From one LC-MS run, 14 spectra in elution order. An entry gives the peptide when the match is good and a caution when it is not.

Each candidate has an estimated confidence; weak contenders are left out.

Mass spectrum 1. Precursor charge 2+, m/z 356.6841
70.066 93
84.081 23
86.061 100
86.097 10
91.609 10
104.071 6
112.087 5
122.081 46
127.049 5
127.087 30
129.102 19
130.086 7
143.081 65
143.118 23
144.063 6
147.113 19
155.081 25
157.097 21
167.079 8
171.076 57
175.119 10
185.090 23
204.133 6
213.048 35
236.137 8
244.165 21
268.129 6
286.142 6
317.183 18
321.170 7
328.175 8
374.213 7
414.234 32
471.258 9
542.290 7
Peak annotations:
* 70.066 = P immonium
* 84.081 = K-NH3 immonium
* 127.087 = internal GP-CO
* 129.102 = y1-H2O
* 130.086 = y1-NH3
* 143.081 = a2
* 147.113 = y1
* 155.081 = internal GP
* 157.097 = internal P(+15.99)A-CO
* 171.076 = b2
* 185.090 = internal P(+15.99)A
* 204.133 = y2
* 268.129 = internal GPP(+15.99)
* 317.183 = y3
* 328.175 = y7²⁺
* 414.234 = y4
* 471.258 = y5
* 542.290 = y6
Best match: GP(+15.99)AGPP(+15.99)GK, leaning

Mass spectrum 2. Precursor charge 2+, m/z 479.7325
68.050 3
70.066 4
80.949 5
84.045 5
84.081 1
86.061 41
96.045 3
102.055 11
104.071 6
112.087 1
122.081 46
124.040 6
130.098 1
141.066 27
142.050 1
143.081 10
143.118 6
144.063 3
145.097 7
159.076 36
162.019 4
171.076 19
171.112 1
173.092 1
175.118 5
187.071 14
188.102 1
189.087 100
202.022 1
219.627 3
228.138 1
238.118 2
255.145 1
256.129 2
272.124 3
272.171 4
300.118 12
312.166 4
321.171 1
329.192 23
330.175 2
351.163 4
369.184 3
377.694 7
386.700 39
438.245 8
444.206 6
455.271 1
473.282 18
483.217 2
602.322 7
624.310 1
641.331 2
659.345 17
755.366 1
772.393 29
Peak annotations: none
Best match: unknown

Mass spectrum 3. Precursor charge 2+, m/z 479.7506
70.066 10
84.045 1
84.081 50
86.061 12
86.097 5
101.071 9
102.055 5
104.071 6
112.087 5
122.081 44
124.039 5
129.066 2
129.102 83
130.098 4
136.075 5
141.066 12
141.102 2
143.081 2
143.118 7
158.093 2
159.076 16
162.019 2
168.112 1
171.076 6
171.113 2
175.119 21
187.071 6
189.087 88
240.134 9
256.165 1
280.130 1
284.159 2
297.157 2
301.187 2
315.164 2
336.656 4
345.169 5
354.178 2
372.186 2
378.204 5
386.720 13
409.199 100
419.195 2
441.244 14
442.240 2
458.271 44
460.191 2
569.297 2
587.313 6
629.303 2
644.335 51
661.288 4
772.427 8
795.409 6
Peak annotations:
* 70.066 = P immonium
* 84.045 = E-H2O immonium
* 84.081 = K-NH3 immonium
* 86.097 = L/I immonium
* 102.055 = E immonium
* 112.087 = R-NH3 immonium
* 158.093 = y1-NH3
* 159.076 = a2
* 175.119 = y1
* 187.071 = b2
* 284.159 = internal P(+15.99)GL
* 297.157 = b3-H2O
* 315.164 = b3
* 354.178 = b4-H2O
* 372.186 = b4
* 378.204 = y7-NH3²⁺
* 386.720 = y7²⁺
* 441.244 = y4-NH3
* 442.240 = y8-H2O²⁺
* 458.271 = y4
* 569.297 = y5-H2O
* 587.313 = y5
* 644.335 = y6
* 772.427 = y7
Best match: GEKGEP(+15.99)GLR, leaning

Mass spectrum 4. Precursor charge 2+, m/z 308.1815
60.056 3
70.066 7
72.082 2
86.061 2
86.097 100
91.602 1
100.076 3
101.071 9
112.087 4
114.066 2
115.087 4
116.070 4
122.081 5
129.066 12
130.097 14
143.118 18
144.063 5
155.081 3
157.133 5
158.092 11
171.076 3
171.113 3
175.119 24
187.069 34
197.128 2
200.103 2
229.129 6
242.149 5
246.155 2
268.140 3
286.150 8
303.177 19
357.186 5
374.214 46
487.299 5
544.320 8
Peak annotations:
* 86.097 = L/I immonium
* 101.071 = a2
* 112.087 = R-NH3 immonium
* 129.066 = b2
* 143.118 = internal GL-CO
* 158.092 = y1-NH3
* 171.113 = internal GL
* 175.119 = y1
* 200.103 = internal AGA
* 229.129 = y2-NH3
* 242.149 = b3
* 246.155 = y2
* 286.150 = y3-NH3
* 303.177 = y3
* 357.186 = y4-NH3
* 374.214 = y4
* 487.299 = y5
* 544.320 = y6
Best match: AGLAGAR, confident

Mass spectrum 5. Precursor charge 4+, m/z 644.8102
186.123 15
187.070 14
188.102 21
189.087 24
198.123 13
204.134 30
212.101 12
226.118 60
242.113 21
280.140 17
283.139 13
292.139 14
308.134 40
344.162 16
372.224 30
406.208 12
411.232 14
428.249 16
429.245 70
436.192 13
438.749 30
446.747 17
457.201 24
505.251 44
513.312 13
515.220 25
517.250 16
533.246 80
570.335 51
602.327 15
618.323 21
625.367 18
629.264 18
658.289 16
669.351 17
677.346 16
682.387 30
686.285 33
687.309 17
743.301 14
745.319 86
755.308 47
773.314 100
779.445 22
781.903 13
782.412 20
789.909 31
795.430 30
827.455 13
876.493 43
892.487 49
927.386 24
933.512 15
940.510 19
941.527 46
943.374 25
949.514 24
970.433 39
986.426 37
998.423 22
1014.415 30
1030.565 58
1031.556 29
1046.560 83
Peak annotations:
* 186.123 = y2-H2O
* 204.134 = y2
* 226.118 = internal PGA
* 242.113 = internal GSP
* 283.139 = internal GAPG
* 292.139 = internal PGH
* 308.134 = internal GHP(+15.99)
* 372.224 = y4
* 429.245 = y5
* 438.749 = y10²⁺
* 515.220 = b5
* 533.246 = internal P(+15.99)GAPGH
* 625.367 = y7
* 629.264 = b6
* 658.289 = a7
* 669.351 = y15²⁺
* 682.387 = y8
* 686.285 = b7
* 745.319 = a8
* 755.308 = b8-H2O
* 773.314 = b8
* 779.445 = y9
* 789.909 = y18²⁺
* 876.493 = y10
* 927.386 = b10
* 933.512 = y11
* 970.433 = a11
* 998.423 = b11
* 1046.560 = y12
Best match: GDRGENGSPGAP(+15.99)GAPGHP(+15.99)GPPGPVGPAGK, doubtful; or GDRGENGSPGAP(+15.99)GAP(+15.99)GHPGPPGPVGPAGK, doubtful; or GDRGENGSPGAP(+15.99)GAPGHPGPP(+15.99)GPVGPAGK, doubtful; or GDRGENGSPGAPGAP(+15.99)GHP(+15.99)GPPGPVGPAGK, doubtful
Too few site-determining ions to place the modification firmly.

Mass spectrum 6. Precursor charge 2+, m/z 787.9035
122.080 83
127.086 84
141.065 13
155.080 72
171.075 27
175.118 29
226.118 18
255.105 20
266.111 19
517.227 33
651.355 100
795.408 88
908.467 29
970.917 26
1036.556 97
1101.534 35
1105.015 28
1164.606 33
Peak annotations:
* 127.086 = a2
* 155.080 = b2
* 175.118 = y1
* 226.118 = b3
* 651.355 = y7
* 795.408 = y9
* 1036.556 = y12
* 1164.606 = y13
Best match: GPAGQQGAIGSPGPAGPR, fairly confident

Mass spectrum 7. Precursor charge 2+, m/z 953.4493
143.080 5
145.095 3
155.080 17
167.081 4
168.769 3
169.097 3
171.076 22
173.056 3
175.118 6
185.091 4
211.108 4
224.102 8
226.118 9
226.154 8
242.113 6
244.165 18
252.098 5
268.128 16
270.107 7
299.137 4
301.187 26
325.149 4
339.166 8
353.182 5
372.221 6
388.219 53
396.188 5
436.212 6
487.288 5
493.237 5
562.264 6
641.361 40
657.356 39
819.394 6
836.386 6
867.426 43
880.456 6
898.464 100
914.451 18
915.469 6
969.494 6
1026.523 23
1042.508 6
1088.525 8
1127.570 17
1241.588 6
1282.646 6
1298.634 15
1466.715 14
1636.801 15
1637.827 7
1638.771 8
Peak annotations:
* 143.080 = internal P(+15.99)G-CO
* 155.080 = internal GP
* 169.097 = internal PA
* 171.076 = internal P(+15.99)G
* 173.056 = b2
* 211.108 = internal PP(+15.99)
* 226.118 = internal GPA
* 226.154 = y2-H2O
* 242.113 = a3
* 244.165 = y2
* 252.098 = b3-H2O
* 268.128 = internal GPP(+15.99)
* 270.107 = b3
* 301.187 = y3
* 325.149 = internal GPP(+15.99)G
* 339.166 = internal P(+15.99)GPA
* 388.219 = y4
* 396.188 = internal P(+15.99)GPAG
* 487.288 = y5
* 493.237 = internal PP(+15.99)GPAG
* 657.356 = y7
* 867.426 = y20²⁺
* 880.456 = y10-H2O
* 898.464 = y10
* 969.494 = y11
* 1026.523 = y12
* 1127.570 = y13
* 1298.634 = y15
* 1466.715 = y17
* 1636.801 = y19
Best match: DGPP(+15.99)GPAGNTGAPGSP(+15.99)GVSGPK, doubtful; or DGPP(+15.99)GPAGNTGAP(+15.99)GSPGVSGPK, doubtful
Too few site-determining ions to place the modification firmly.

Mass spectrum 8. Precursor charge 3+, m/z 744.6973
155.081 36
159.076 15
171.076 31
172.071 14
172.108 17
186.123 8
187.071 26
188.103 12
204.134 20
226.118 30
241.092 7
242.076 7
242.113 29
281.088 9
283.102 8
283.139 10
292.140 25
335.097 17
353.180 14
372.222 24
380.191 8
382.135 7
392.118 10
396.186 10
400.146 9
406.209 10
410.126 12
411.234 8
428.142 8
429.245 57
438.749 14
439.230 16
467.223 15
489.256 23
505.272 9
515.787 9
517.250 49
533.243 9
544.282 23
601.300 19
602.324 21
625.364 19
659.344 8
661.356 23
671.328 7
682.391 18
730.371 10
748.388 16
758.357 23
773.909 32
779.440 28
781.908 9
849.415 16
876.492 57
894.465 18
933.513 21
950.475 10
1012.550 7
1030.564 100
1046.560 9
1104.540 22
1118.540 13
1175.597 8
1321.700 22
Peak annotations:
* 155.081 = internal PG
* 159.076 = a2
* 171.076 = internal P(+15.99)G
* 172.071 = internal NG
* 186.123 = y2-H2O
* 187.071 = b2
* 204.134 = y2
* 226.118 = internal GAP
* 242.113 = internal P(+15.99)GA
* 283.102 = b3-H2O
* 283.139 = internal GAPG
* 292.140 = internal PGH
* 372.222 = y4
* 380.191 = internal PGAPG
* 396.186 = internal P(+15.99)GAPG
* 406.209 = internal PGPPG
* 428.142 = b5-NH3
* 429.245 = y5
* 438.749 = y10²⁺
* 467.223 = internal P(+15.99)GAPGA
* 505.272 = internal PPGPVG
* 515.787 = y12²⁺
* 517.250 = internal PGAPGH
* 625.364 = y7
* 661.356 = y15²⁺
* 682.391 = y8
* 773.909 = y18²⁺
* 779.440 = y9
* 876.492 = y10
* 894.465 = y21²⁺
* 933.513 = y11
* 1030.564 = y12
* 1321.700 = y15
Best match: GENGSP(+15.99)GAPGAPGHPGPPGPVGPAGK, tentative; or GENGSPGAP(+15.99)GAPGHPGPPGPVGPAGK, doubtful
Too few site-determining ions to place the modification firmly.

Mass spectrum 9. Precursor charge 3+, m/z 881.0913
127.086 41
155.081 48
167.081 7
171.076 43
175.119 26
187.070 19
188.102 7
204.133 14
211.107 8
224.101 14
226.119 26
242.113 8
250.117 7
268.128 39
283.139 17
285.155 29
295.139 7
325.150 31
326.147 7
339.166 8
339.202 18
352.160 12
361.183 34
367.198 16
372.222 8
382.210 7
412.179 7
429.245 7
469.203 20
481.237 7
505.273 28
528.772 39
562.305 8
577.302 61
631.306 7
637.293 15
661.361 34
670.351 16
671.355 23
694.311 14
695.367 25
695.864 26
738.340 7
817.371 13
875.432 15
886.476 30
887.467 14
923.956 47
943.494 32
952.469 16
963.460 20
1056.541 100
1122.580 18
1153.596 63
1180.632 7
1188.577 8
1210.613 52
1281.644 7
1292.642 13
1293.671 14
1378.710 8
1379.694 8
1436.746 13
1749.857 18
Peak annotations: none
Best match: no reliable match

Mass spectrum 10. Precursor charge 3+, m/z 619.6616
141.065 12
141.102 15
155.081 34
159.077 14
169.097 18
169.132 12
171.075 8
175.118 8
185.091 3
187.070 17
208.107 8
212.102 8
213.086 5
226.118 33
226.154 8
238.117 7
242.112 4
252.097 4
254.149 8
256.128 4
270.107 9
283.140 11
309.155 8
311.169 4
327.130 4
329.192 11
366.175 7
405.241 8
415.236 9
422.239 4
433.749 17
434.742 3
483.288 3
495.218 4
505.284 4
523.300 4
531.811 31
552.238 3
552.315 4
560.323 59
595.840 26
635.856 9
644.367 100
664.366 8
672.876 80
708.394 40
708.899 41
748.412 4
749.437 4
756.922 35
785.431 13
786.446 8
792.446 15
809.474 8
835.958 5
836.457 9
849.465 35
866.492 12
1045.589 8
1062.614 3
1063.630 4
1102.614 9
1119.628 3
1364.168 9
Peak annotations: none
Best match: unidentified

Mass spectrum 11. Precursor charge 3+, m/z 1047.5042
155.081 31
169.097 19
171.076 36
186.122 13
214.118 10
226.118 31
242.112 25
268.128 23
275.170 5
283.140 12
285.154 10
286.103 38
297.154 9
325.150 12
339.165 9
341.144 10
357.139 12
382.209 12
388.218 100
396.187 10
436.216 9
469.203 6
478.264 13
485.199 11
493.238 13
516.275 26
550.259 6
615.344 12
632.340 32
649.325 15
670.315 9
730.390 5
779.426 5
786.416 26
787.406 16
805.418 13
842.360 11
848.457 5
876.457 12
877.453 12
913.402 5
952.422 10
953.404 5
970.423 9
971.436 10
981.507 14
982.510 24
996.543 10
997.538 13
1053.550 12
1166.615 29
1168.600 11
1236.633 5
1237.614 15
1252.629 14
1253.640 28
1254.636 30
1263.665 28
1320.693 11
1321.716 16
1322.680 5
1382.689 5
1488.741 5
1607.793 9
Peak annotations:
* 155.081 = b2
* 242.112 = a3
* 388.218 = y7²⁺
* 805.418 = y15²⁺
* 876.457 = y17²⁺
* 1382.689 = y12
Best match: GPDPLQYM(+15.99)RADQ(+0.98)AAGGLRQHDAEVDATLK, doubtful; or GPDPLQ(+0.98)YM(+15.99)RADQAAGGLRQHDAEVDATLK, doubtful; or GP(+15.99)DPLQYMRADQAAGGLRQHDAEVDATLK as its M+1 isotope, doubtful

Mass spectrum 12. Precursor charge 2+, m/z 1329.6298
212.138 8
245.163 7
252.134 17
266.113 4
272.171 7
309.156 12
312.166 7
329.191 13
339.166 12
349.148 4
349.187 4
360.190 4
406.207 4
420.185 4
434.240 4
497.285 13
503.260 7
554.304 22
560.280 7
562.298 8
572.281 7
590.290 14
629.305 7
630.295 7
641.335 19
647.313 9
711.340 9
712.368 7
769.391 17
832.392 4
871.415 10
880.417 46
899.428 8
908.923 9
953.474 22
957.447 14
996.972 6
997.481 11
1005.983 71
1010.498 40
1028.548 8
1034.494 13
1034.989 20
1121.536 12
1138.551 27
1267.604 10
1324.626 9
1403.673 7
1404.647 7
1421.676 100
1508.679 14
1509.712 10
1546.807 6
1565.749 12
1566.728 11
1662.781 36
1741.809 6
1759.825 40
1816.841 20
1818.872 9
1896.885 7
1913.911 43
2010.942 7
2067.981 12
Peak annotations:
* 252.134 = internal GPP
* 272.171 = y2
* 309.156 = internal GPPG
* 312.166 = y3-NH3
* 329.191 = y3
* 339.166 = internal PPGS
* 349.148 = b4
* 349.187 = internal PPGP
* 406.207 = internal PGPPG
* 497.285 = y5
* 503.260 = internal PPGPPG
* 554.304 = y6
* 562.298 = a6
* 572.281 = b6-H2O
* 590.290 = b6
* 629.305 = b7-H2O
* 630.295 = b7-NH3
* 641.335 = y7
* 647.313 = b7
* 711.340 = y16²⁺
* 712.368 = y8
* 769.391 = y9
* 871.415 = y20-H2O²⁺
* 880.417 = y20²⁺
* 908.923 = y21²⁺
* 953.474 = y11
* 957.447 = y22²⁺
* 996.972 = y23-H2O²⁺
* 997.481 = y23-NH3²⁺
* 1005.983 = y23²⁺
* 1010.498 = y12
* 1034.494 = y24²⁺
* 1034.989 = y24²⁺ M+1
* 1121.536 = y13-NH3
* 1138.551 = y13
* 1267.604 = y14
* 1324.626 = y15
* 1403.673 = y16-H2O
* 1404.647 = y16-NH3
* 1421.676 = y16
* 1508.679 = y17
* 1565.749 = y18
* 1662.781 = y19
* 1741.809 = y20-H2O
* 1759.825 = y20
* 1816.841 = y21
* 1896.885 = y22-NH3
* 1913.911 = y22
* 2010.942 = y23
* 2067.981 = y24
Best match: GFSGLQGPPGPPGSPGEQGPSGASGPAGPR as its M+1 isotope, fairly confident

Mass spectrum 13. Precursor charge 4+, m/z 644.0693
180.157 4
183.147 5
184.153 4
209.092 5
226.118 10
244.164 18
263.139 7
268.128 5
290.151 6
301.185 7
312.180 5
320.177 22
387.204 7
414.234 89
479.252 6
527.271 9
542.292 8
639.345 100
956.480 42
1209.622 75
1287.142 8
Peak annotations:
* 226.118 = internal GPA
* 244.164 = y2
* 263.139 = y6-NH3²⁺
* 268.128 = internal GPP(+15.99)
* 301.185 = y3
* 320.177 = y7²⁺
* 414.234 = y4
* 527.271 = y11²⁺
* 542.292 = y6
* 639.345 = y7
* 956.480 = y10
Best match: GSDGSVGPVGPAGPIGSAGPP(+15.99)GFPGAP(+15.99)GPK, tentative

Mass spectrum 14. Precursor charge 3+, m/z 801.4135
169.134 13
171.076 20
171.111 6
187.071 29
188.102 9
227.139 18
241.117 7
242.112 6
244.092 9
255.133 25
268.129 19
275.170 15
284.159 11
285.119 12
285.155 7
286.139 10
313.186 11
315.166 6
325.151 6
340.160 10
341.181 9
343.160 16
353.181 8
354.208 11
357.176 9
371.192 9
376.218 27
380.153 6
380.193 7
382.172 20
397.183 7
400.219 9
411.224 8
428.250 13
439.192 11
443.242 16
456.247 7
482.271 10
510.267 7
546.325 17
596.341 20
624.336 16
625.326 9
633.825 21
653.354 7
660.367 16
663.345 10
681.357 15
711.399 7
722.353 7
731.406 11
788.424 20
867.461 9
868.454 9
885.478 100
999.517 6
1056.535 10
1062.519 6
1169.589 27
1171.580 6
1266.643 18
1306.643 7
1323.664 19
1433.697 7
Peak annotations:
* 171.076 = internal P(+15.99)G
* 171.111 = internal GL
* 187.071 = b2
* 227.139 = internal LP(+15.99)
* 242.112 = internal SGP
* 268.129 = b3-H2O
* 275.170 = y3
* 284.159 = internal GLP(+15.99)
* 285.119 = internal P(+15.99)GN
* 285.155 = internal NGL
* 286.139 = b3
* 315.166 = a4
* 325.151 = b4-H2O
* 340.160 = internal NPGA
* 341.181 = internal GLP(+15.99)G
* 343.160 = b4
* 371.192 = internal P(+15.99)GLS
* 376.218 = y4
* 382.172 = internal PP(+15.99)GN
* 397.183 = internal PGANG
* 428.250 = a5
* 439.192 = internal P(+15.99)GNPG
* 443.242 = y10²⁺
* 456.247 = b5
* 510.267 = internal PGANGL
* 546.325 = y6
* 633.825 = y14²⁺
* 660.367 = y7
* 731.406 = y8
* 788.424 = y9
* 867.461 = y10-H2O
* 868.454 = y10-NH3
* 885.478 = y10
* 999.517 = y11
* 1056.535 = y12
* 1169.589 = y13
* 1266.643 = y14
* 1306.643 = y15-NH3
* 1323.664 = y15
Best match: GEVGLP(+15.99)GLSGPVGPP(+15.99)GNPGANGLTGAK, leaning; or GEVGLPGLSGP(+15.99)VGPP(+15.99)GNPGANGLTGAK, doubtful
Too few site-determining ions to place the modification firmly.

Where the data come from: Sampled organism(s): Homo sapiens. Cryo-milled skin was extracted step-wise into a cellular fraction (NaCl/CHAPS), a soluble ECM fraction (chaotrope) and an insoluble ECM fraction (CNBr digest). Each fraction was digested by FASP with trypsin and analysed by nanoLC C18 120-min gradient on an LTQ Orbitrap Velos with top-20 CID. The sample was digested using trypsin. Spectra from LTQ Orbitrap Velos.